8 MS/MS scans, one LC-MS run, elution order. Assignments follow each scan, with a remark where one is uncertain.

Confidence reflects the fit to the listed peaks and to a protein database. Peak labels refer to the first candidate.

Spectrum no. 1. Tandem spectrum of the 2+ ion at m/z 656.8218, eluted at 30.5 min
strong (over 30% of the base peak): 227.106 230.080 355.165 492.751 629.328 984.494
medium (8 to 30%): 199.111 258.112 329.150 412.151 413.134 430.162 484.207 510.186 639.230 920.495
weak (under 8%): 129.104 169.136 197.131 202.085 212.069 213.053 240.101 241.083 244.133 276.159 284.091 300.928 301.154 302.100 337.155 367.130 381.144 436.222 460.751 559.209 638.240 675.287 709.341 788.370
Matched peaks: 276.159 y2 +EK; 675.287 y5 +M(ox)HD; 788.370 y6 +I; 984.494 y8 +PV; 492.751 y8^2; 230.080 b2 +DN; 329.150 b3 +V; 129.104 y1-H2O; 920.495 y8-CH4SO; 460.751 y8-CH4SO^2; 212.069 b2-H2O; 213.053 b2-NH3; 202.085 a2; 301.154 a3; 709.341 internal-PVIM(ox)HD
Candidates, best first:
1. DNVPVIM(ox)HDEK [high]

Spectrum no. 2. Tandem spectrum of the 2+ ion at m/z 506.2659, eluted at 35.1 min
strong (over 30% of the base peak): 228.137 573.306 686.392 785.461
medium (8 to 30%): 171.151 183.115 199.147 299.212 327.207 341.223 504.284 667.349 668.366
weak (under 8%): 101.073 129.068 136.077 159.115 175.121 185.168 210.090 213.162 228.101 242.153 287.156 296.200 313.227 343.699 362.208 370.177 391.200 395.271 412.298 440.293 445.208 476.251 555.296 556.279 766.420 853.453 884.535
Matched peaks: 175.121 y1 +R; 391.200 y3 +TD; 504.284 y4 +L; 667.349 y5 +Y; 766.420 y6 +V; 853.453 y7 +S; 228.101 b3-H2O; 136.077 Y immonium
Candidates, best first:
1. GTSVYLTDR [fairly high]

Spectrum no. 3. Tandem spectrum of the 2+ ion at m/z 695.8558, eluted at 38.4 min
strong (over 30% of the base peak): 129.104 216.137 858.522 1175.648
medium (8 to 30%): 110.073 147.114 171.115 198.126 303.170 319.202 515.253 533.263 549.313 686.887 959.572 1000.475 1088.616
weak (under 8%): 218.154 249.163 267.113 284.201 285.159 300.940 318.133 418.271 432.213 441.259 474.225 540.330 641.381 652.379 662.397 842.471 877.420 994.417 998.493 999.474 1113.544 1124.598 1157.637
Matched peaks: 1124.598 y9; 267.113 b2 +HE; 110.073 H immonium
Candidates, best first:
1. HEAAYQQFIQR [low]

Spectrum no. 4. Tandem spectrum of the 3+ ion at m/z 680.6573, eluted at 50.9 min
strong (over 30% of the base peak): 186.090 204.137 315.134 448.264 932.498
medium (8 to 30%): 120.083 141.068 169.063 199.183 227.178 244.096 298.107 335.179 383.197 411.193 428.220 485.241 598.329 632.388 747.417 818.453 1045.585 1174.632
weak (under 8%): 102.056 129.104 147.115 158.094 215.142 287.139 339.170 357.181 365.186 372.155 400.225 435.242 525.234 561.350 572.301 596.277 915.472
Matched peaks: 435.242 y3 +PYR; 572.301 y4 +H; 525.234 y8^2; 227.178 b2 +IL; 158.094 y1-NH3; 199.183 a2; 120.083 F immonium
Candidates, best first:
1. ILFAMDQDGNTFDHPYR [fairly high]

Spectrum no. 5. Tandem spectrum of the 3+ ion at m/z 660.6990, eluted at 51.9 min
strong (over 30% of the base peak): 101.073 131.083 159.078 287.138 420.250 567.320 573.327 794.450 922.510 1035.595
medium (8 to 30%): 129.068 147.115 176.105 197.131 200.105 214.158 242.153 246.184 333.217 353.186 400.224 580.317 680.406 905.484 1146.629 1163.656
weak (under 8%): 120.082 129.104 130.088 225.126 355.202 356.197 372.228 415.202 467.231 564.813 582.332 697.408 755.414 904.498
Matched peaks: 147.115 y1 +K; 697.408 b6; 794.450 b7 +P; 129.104 y1-H2O; 130.088 y1-NH3; 120.082 F immonium
Candidates, best first:
1. LRDAQIPYLFVTNNSTK [low]

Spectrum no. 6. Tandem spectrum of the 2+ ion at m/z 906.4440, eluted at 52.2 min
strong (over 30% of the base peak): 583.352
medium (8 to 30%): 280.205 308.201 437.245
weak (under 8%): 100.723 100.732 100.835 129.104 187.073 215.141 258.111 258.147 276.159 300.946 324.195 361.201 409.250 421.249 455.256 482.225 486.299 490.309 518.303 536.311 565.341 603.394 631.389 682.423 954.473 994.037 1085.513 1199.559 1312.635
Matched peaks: 361.201 y2 +WR; 954.473 y7; 1085.513 y8 +M; 1199.559 y9 +N; 1312.635 y10 +L; 482.225 b5-H2O; 215.141 a2
Candidates, best first:
1. ELGEALNMPHEMVWR [fairly high]

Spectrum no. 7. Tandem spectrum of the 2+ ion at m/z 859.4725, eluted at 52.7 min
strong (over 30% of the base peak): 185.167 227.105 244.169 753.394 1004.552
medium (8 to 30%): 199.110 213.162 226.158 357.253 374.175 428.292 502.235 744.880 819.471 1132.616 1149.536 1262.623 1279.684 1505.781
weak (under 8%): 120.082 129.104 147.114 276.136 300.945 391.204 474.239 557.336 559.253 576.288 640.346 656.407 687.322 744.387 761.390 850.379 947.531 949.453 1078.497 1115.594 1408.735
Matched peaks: 147.114 y1 +K; 244.169 y2 +P; 357.253 y3 +L; 428.292 y4 +A; 557.336 y5 +E; 656.407 y6 +V; 819.471 y7 +Y; 947.531 y8 +Q; 1004.552 y9 +G; 1132.616 y10 +Q; 1279.684 y11 +F; 640.346 y11^2; 1408.735 y12 +E; 1505.781 y13 +P; 753.394 y13^2; 213.162 b2 +VI; 129.104 y1-H2O; 226.158 y2-H2O; 1115.594 y10-NH3; 744.387 y13-H2O^2; 744.880 y13-NH3^2; 185.167 a2; 199.110 internal-PE-CO; 227.105 internal-PE; 276.136 internal-FQ; 374.175 internal-PEF; 391.204 internal-QYV; 502.235 internal-PEFQ; 687.322 internal-PEFQGQ; 120.082 F immonium
Candidates, best first:
1. VIPEFQGQYVEALPK [high]

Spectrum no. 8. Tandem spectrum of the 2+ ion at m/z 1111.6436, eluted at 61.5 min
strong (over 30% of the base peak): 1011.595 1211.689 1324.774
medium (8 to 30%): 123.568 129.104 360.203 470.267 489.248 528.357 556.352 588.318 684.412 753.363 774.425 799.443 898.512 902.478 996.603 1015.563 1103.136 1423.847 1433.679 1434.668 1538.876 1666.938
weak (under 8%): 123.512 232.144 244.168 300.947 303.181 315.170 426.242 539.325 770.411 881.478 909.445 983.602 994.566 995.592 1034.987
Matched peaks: 232.144 y2 +GR; 360.203 y3 +Q; 489.248 y4 +E; 588.318 y5 +V; 774.425 y7 +SV; 902.478 y8 +Q; 1015.563 y9 +L; 1211.689 y11 +PV; 1324.774 y12 +L; 1423.847 y13 +V; 1538.876 y14 +D; 1666.938 y15 +Q; 556.352 b5; 684.412 b6 +Q; 799.443 b7 +D; 898.512 b8 +V; 1011.595 b9 +L; 426.242 b4-NH3; 539.325 b5-NH3; 881.478 b8-NH3; 994.566 b9-NH3; 528.357 a5; 983.602 a9; 1103.136 precursor-NH3^2; 315.170 internal-ISN
Candidates, best first:
1. KISNIQDVLPVLQSVVEQGR [high]

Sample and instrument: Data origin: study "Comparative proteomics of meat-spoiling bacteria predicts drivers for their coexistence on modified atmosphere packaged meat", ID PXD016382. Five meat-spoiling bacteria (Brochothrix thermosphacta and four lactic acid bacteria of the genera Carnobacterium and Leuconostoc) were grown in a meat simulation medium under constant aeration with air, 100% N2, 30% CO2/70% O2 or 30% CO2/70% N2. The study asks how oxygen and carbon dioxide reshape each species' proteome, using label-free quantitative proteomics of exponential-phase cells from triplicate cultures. Experimental condition: material: bacterial cells; medium: meat simulation medium; time: exponential growth phase. Protein cleavage by trypsin. Tandem mass spectra were obtained on Q Exactive HF-X by means of HCD fragmentation.